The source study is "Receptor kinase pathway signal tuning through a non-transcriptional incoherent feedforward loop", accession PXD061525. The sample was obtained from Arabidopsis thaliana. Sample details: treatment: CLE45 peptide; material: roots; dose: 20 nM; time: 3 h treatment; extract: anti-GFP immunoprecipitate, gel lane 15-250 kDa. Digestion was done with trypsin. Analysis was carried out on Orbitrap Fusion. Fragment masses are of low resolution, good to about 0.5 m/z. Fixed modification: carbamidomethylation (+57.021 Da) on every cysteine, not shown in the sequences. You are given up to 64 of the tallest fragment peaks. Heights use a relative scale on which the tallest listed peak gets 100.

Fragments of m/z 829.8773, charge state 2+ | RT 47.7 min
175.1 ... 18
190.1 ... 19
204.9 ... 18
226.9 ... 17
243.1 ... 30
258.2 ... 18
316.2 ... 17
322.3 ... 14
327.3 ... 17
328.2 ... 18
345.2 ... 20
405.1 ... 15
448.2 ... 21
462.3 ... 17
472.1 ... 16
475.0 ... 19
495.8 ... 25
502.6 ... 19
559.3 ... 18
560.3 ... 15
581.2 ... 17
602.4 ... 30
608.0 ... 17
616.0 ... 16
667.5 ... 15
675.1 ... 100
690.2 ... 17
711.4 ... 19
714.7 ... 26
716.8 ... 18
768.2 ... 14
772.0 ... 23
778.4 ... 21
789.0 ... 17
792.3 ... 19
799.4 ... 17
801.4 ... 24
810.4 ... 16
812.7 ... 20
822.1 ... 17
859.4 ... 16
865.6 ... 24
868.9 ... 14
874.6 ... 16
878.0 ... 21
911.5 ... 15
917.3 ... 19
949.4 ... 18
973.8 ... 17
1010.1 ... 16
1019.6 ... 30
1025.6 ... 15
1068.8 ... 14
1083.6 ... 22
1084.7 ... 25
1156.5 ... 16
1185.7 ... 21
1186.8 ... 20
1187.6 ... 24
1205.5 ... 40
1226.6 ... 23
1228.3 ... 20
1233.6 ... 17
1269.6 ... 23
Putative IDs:
- AGNFGEAFDTLDVM(ox)R (fairly high)
Mods: oxidation on M14 | Mass error: -0.3 ppm | Cleavages seen: 6 of 14 | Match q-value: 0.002 | Residues whose order the peaks leave open: A1-N3, G5-E6, A7-F8, D9-V13
Identified fragments: y1 at 175.1 | b3 at 243.1 | y2 at 322.3 | b6-NH3 at 559.3 | y7 at 865.6 | y9 at 1083.6 | y11 at 1269.6